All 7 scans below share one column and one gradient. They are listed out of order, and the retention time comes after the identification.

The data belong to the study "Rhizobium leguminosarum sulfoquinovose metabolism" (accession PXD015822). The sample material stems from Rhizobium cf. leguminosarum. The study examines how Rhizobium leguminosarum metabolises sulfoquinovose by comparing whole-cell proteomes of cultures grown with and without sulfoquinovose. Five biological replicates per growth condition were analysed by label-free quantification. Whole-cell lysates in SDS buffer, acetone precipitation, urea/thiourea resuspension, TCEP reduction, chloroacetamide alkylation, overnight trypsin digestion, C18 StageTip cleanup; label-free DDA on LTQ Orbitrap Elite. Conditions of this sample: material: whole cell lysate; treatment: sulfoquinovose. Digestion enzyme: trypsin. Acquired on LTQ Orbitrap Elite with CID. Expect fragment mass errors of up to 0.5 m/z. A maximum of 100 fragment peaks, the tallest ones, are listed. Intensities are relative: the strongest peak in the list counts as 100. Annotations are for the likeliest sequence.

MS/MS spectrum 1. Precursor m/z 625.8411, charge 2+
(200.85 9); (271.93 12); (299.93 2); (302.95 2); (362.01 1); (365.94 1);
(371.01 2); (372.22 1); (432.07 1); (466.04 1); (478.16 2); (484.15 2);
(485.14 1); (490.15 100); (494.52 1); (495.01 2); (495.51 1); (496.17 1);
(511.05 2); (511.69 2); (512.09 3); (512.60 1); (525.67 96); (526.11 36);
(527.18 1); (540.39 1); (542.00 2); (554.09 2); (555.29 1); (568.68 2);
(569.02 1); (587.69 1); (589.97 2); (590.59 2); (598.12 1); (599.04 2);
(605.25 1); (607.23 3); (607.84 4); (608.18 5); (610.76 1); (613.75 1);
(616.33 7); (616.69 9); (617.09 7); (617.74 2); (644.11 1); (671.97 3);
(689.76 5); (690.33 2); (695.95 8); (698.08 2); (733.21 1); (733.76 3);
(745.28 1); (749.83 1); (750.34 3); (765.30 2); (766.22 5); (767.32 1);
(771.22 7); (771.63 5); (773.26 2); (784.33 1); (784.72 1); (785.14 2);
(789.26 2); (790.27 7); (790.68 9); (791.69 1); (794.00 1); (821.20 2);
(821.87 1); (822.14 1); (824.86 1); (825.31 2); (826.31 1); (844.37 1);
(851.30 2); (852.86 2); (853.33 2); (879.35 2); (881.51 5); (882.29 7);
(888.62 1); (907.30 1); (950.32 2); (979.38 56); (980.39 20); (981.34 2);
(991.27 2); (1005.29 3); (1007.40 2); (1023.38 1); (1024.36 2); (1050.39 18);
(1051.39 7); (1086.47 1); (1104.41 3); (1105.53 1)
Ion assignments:
* 478.16 = y4
* 825.31 = y7 +EAF
* 882.29 = y8 +G
* 979.38 = y9 +P
* 490.15 = y9++
* 1050.39 = y10 +A
* 525.67 = y10++
* 200.85 = b2 +SI
* 271.93 = b3 +A
* 1104.41 = b11
* 607.23 = y5-H2O
* 616.69 = precursor-H2O++
* 826.31 = y7 13C
* 980.39 = y9 13C
* 1051.39 = y10 13C
* 1105.53 = b11 13C
Hits:
* SIAPGEAFFAIK | 98%
Elution time: 76.1 minutes

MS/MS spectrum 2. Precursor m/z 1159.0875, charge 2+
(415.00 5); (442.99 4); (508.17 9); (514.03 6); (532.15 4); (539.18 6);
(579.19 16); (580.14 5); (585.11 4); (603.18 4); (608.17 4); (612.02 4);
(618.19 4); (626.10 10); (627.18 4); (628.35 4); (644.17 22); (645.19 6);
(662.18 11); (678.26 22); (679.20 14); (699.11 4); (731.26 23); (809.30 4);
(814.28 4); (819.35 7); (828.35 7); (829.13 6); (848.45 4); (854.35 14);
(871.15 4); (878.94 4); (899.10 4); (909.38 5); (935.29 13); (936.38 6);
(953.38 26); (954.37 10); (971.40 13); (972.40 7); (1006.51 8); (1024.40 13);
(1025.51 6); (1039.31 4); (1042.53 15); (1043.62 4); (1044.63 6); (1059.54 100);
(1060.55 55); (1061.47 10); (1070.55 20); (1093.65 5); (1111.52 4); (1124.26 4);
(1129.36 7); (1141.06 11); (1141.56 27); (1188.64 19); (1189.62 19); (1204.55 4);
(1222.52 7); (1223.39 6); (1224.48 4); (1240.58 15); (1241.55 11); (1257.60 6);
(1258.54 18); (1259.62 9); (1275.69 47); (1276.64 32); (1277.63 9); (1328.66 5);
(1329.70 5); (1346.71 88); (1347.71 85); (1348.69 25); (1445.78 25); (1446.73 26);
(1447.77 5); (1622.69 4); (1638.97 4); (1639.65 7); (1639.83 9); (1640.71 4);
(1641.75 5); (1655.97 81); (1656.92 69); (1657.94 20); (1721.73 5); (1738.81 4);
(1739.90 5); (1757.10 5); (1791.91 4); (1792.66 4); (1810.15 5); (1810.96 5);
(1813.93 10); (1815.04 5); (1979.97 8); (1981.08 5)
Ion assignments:
* 508.17 = y4
* 579.19 = y5 +A
* 678.26 = y6 +V
* 848.45 = y8 +GI
* 1059.54 = y10 +PN
* 1188.64 = y11 +E
* 1275.69 = y12 +S
* 1346.71 = y13 +A
* 1445.78 = y14 +V
* 1655.97 = y16 +PL
* 1757.10 = y17 +T
* 1813.93 = y18 +G
* 662.18 = b7
* 971.40 = b10 +PLV
* 1042.53 = b11 +A
* 1258.54 = b13 +SE
* 1639.83 = b17
* 1738.81 = b18 +V
* 1979.97 = b21 +AGI
* 1257.60 = y12-H2O
* 1328.66 = y13-H2O
* 1329.70 = y13-NH3
* 1638.97 = y16-NH3
* 1739.90 = y17-NH3
* 644.17 = b7-H2O
* 854.35 = b9-H2O
* 953.38 = b10-H2O
* 1024.40 = b11-H2O
* 1111.52 = b12-H2O
* 1240.58 = b13-H2O
* 1622.69 = b17-NH3
* 1791.91 = b19-H2O
* 731.26 = a8
* 580.14 = y5 13C
* 645.19 = b7-H2O 13C
* 954.37 = b10-H2O 13C
* 972.40 = b10 13C
* 1025.51 = b11-H2O 13C
* 1043.62 = b11 13C
* 1060.55 = y10 13C
* 1241.55 = b13-H2O 13C
* 1259.62 = b13 13C
* 1276.64 = y12 13C
* 1347.71 = y13 13C
* 1446.73 = y14 13C
* 1640.71 = b17 13C
* 1656.92 = y16 13C
* 1815.04 = y18 13C
* 1981.08 = b21 13C
Hits:
* ETSDAGTPLVASEPNGIVAGIYR | 99%
Elution time: 80.5 minutes

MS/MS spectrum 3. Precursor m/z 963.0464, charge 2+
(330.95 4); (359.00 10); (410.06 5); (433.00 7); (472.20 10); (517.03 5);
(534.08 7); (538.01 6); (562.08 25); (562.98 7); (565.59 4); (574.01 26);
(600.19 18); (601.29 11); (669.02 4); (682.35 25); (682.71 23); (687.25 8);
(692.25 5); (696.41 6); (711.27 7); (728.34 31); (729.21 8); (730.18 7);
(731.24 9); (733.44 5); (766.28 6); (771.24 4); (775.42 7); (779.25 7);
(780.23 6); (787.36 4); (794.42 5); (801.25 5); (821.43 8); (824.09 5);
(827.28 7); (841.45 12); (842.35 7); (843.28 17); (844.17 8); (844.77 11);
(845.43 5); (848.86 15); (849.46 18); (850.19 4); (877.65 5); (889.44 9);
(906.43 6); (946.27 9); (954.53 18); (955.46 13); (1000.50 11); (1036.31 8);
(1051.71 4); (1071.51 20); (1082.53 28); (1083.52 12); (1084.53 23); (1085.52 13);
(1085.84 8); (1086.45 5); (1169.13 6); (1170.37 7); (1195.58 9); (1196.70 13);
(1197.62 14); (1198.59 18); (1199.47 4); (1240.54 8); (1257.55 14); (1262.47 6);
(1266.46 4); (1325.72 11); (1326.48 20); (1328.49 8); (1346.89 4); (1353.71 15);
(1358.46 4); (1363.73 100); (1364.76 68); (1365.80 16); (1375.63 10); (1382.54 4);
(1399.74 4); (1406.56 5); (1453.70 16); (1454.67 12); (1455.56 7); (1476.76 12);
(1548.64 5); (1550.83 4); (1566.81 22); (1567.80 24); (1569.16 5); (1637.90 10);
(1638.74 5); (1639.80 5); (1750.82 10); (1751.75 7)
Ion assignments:
* 359.00 = y3 +ALR
* 472.20 = y4 +I
* 600.19 = y6 +GA
* 728.34 = y7 +Q
* 841.45 = y8 +I
* 954.53 = y9 +L
* 1082.53 = y10 +Q
* 1195.58 = y11 +L
* 1363.73 = y13 +PA
* 682.35 = y13++
* 775.42 = y15++ +GE
* 848.86 = y16++ +F
* 433.00 = b4
* 562.08 = b5 +E
* 843.28 = b8 +PAL
* 1084.53 = b10 +QL
* 1197.62 = b11 +I
* 1325.72 = b12 +Q
* 1382.54 = b13 +G
* 1453.70 = b14 +A
* 1566.81 = b15 +I
* 1637.90 = b16 +A
* 1750.82 = b17 +L
* 711.27 = y7-NH3
* 534.08 = a5
* 562.98 = b5 13C
* 729.21 = y7 13C
* 842.35 = y8 13C
* 844.17 = b8 13C
* 955.46 = y9 13C
* 1083.52 = y10 13C
* 1085.52 = b10 13C
* 1364.76 = y13 13C
* 1454.67 = b14 13C
* 1567.80 = b15 13C
* 1638.74 = b16 13C
* 1751.75 = b17 13C
Hits:
* DLFGEPALQLIQGAIALR | 99%
Elution time: 119.0 minutes

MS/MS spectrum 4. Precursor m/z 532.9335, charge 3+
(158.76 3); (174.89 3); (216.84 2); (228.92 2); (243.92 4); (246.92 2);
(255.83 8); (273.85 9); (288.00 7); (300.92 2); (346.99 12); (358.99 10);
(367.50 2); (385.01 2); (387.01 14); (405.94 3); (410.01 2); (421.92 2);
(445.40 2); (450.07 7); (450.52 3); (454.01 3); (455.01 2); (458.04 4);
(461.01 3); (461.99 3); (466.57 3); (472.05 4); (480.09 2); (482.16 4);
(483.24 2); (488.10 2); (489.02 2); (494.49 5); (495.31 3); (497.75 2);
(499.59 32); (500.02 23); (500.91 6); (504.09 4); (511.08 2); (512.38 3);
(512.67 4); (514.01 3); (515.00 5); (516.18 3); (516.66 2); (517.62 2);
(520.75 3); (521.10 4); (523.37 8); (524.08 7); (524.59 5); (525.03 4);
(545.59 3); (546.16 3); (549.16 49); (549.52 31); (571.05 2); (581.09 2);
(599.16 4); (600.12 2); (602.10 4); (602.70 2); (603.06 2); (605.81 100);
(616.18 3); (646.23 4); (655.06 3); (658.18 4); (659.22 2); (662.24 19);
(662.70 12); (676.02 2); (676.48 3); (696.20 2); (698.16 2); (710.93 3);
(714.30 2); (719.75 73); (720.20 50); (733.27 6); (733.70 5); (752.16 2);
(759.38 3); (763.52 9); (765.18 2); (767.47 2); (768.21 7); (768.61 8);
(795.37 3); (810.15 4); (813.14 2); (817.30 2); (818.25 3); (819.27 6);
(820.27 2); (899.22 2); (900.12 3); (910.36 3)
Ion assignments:
* 174.89 = y1 +R
* 288.00 = y2 +I
* 899.22 = y7
* 499.59 = y8++ +V
* 549.16 = y9++ +V
* 605.81 = y10++ +L
* 662.24 = y11++ +I
* 719.75 = y12++ +D
* 763.52 = y13++ +S
* 273.85 = b3 +ASD
* 387.01 = b4 +I
* 500.02 = b5 +L
* 599.16 = b6 +V
* 698.16 = b7 +V
* 358.99 = a4
* 500.91 = b5 13C
Hits:
* ASDILVVDDEHDIR | 99%
Elution time: 48.0 minutes

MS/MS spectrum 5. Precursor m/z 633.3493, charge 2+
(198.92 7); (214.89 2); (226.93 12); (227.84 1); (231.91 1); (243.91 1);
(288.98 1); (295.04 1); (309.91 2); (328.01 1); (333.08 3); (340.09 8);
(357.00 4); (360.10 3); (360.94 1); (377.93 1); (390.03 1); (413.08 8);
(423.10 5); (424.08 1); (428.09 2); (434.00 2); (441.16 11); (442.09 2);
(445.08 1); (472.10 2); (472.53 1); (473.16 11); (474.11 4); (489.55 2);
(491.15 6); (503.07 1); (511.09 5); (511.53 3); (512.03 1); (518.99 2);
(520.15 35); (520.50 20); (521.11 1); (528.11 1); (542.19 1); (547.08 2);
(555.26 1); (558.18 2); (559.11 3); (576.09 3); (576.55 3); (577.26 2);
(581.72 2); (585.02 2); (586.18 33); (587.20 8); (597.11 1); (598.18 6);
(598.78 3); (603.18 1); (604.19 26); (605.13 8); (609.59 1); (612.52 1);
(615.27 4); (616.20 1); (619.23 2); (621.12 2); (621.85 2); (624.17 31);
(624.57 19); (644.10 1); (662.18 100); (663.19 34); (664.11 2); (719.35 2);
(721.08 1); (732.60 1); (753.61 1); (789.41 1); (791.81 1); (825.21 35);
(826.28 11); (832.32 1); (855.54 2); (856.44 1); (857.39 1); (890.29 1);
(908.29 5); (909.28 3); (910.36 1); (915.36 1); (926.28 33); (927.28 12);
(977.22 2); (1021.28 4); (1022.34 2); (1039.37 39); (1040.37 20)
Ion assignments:
* 333.08 = y3 +TGR
* 434.00 = y4 +T
* 662.18 = y6 +PM
* 825.21 = y7 +Y
* 926.28 = y8 +T
* 1039.37 = y9 +L
* 520.15 = y9++
* 226.93 = b2 +LI
* 340.09 = b3 +L
* 441.16 = b4 +T
* 604.19 = b5 +Y
* 214.89 = y2-NH3
* 908.29 = y8-H2O
* 1021.28 = y9-H2O
* 423.10 = b4-H2O
* 586.18 = b5-H2O
* 413.08 = y7++ or a4
* 624.17 = precursor-H2O++
* 424.08 = b4-H2O 13C
* 442.09 = b4 13C
* 587.20 = b5-H2O 13C
* 605.13 = b5 13C
* 663.19 = y6 13C
* 826.28 = y7 13C
* 927.28 = y8 13C
* 1040.37 = y9 13C
Hits:
* LILTYPMTTGR | 99%
Elution time: 65.3 minutes

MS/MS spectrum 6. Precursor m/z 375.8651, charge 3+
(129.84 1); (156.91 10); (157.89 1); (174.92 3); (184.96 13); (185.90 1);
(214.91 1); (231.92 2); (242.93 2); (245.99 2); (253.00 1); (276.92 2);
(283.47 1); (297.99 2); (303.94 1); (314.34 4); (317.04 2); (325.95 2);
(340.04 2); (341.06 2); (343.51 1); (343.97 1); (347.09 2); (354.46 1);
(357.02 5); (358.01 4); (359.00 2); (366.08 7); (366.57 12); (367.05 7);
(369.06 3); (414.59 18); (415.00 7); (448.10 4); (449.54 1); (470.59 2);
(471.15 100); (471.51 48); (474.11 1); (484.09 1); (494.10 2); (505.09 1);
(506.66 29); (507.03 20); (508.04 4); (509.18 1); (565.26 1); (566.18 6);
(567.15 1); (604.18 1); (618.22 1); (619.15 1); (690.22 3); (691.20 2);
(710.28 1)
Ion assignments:
* 174.92 = y1 +R
* 414.59 = y8++
* 471.15 = y9++ +L
* 506.66 = y10++ +A
* 184.96 = b2 +IA
* 369.06 = b4 +LA
* 156.91 = a2 or y1-H2O
Hits:
* IALAAAMHDGR | 99%
Elution time: 30.6 minutes

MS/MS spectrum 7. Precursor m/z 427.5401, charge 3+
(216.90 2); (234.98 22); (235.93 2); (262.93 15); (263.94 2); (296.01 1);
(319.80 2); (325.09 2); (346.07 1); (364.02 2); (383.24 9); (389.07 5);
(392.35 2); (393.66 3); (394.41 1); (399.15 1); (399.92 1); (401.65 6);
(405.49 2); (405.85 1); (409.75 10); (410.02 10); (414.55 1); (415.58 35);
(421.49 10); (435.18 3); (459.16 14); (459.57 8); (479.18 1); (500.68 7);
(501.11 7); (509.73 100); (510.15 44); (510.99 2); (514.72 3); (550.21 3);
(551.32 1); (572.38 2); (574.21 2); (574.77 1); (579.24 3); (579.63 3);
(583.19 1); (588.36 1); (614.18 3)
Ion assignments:
* 435.18 = y3 +FLR
* 550.21 = y4 +D
* 393.66 = y6++ +HV
* 459.16 = y7++ +M
* 509.73 = y8++ +T
* 614.18 = b5-H2O
* 234.98 = a2
* 262.93 = b2 or y6+++
* 421.49 = precursor-H2O+++
* 551.32 = y4 13C
Hits:
* DFTMHVDFLR | 99%
Elution time: 76.1 minutes